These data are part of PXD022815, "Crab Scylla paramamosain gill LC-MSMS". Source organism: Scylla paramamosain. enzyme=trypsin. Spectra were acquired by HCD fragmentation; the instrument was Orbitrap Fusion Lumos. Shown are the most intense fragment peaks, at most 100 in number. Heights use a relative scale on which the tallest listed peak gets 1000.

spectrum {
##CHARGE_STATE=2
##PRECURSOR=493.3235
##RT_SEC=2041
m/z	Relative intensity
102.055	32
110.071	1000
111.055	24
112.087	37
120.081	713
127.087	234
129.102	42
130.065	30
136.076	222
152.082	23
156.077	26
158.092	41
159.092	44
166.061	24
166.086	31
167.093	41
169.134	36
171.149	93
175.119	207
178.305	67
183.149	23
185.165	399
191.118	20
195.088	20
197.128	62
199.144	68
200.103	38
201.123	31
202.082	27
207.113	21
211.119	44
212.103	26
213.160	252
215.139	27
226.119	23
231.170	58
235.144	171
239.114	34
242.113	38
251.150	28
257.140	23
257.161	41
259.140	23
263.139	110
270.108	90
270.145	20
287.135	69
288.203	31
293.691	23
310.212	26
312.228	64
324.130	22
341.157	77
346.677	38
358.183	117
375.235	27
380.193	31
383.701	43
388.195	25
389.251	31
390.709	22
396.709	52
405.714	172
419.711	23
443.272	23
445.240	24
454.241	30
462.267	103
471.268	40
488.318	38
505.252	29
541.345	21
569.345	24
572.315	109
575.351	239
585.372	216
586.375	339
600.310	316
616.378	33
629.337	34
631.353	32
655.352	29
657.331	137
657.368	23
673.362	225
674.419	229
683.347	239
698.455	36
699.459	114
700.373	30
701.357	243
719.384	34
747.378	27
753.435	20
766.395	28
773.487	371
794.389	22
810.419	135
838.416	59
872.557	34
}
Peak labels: immonium R-NH3 112.09; y1-NH3 158.09; y1 175.12; a2 185.17; b2 213.16; y2-NH3 257.16; b3 312.23; y3 375.24; y4-NH3 445.24; y4 462.27; y5 575.35; y6 674.42; y7 773.49; y8 872.56
Proposed peptides:
1) LVVVISTVR 0.99
Modified residues: none
Molecular formula: C45H84N12O12
Precursor error: -0.7 ppm
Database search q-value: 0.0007
Source protein: RNA helicase (O3P69_009134, A0AAW0TAG5)
Position in protein: 782-790
Protein's organism: Scylla paramamosain